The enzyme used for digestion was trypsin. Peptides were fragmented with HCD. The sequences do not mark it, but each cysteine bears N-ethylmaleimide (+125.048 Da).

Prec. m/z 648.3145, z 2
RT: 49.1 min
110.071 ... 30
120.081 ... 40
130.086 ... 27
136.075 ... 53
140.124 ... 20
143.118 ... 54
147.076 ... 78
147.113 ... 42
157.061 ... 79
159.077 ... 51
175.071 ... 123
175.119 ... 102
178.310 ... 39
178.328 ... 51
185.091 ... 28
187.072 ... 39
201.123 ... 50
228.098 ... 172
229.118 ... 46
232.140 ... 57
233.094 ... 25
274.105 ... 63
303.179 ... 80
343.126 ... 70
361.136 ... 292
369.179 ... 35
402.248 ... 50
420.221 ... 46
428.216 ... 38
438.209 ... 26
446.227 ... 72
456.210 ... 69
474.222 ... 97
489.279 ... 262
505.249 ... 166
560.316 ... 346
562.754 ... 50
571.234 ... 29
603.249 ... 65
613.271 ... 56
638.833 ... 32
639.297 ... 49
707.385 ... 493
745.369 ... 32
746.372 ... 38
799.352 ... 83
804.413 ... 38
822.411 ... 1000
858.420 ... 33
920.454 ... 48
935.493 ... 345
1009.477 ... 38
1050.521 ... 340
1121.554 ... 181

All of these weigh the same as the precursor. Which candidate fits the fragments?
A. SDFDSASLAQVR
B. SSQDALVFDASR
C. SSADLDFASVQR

Chosen: C (SSADLDFASVQR). The b and y ions that match come to 2 for A, 3 for B and 13 for C.

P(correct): 0.99
Ion assignments: 120.081 (imm(F)), 147.076 (a2), 157.061 (b2-H2O), 159.077 (internal SA), 175.071 (b2), 175.119 (y1), 187.072 (internal AD), 201.123 (internal DL-CO), 228.098 (b3-H2O), 229.118 (internal DL), 274.105 (internal SAD), 303.179 (y2), 343.126 (b4-H2O), 361.136 (b4), 402.248 (y3), 446.227 (a5), 456.210 (b5-H2O), 474.222 (b5), 489.279 (y4), 560.316 (y5), 571.234 (b6-H2O), 707.385 (y6), 822.411 (y7), 935.493 (y8), 1050.521 (y9), 1121.554 (y10)